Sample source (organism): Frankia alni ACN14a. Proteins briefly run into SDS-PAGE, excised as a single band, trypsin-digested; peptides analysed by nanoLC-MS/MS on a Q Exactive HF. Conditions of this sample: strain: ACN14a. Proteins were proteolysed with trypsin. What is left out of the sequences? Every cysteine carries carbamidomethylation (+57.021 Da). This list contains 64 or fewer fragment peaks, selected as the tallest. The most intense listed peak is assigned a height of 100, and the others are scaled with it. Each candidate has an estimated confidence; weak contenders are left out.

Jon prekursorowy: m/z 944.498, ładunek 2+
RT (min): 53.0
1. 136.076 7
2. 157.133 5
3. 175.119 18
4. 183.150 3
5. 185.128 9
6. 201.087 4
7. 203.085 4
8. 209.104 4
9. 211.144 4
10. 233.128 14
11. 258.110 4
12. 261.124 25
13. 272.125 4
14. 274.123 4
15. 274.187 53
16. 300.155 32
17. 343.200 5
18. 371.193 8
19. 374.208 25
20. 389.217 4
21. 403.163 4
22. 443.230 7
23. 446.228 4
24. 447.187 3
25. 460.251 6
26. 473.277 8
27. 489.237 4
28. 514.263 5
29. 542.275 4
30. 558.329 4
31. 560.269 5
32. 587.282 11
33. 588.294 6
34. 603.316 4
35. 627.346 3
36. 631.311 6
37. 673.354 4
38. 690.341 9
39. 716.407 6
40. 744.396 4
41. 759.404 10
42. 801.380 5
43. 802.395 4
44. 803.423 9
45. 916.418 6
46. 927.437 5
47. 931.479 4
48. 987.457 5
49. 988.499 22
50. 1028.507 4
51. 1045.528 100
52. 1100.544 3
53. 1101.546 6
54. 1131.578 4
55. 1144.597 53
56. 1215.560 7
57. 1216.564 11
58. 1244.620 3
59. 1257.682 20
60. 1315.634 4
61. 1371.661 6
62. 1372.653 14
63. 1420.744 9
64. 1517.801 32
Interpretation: LADAPYLVGGQLTEADVR
Estimated confidence: 0.99
Molecular formula: C83H134N22O28
Bonds covered: 15 of 17
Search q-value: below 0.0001
Protein: Glutathione S-transferase enzyme with thioredoxin-like domain (FRAAL4133, Q0RI96)
Order not fixed by the main ion series: L1-A2, T13-E14
Matched peaks: 175.12 (y1 +R), 274.19 (y2 +V), 389.22 (y3 +D), 460.25 (y4 +A), 690.34 (y6 +TE), 803.42 (y7 +L), 931.48 (y8 +Q), 988.50 (y9 +G), 1045.53 (y10 +G), 1144.60 (y11 +V), 1257.68 (y12 +L), 1420.74 (y13 +Y), 1517.80 (y14 +P), 759.40 (y14²⁺), 185.13 (b2 +LA), 300.16 (b3 +D), 371.19 (b4 +A), 631.31 (b6 +PY), 744.40 (b7 +L), 443.23 (y4-NH3), 1028.51 (y10-NH3), 514.26 (y10-H2O²⁺), 157.13 (a2), 343.20 (a4), 603.32 (a6), 201.09 (internal EA), 233.13 (internal PY-CO), 258.11 (internal ADA), 261.12 (internal PY), 374.21 (internal PYL), 447.19 (internal DAPY), 473.28 (internal PYLV), 136.08 (Y immonium)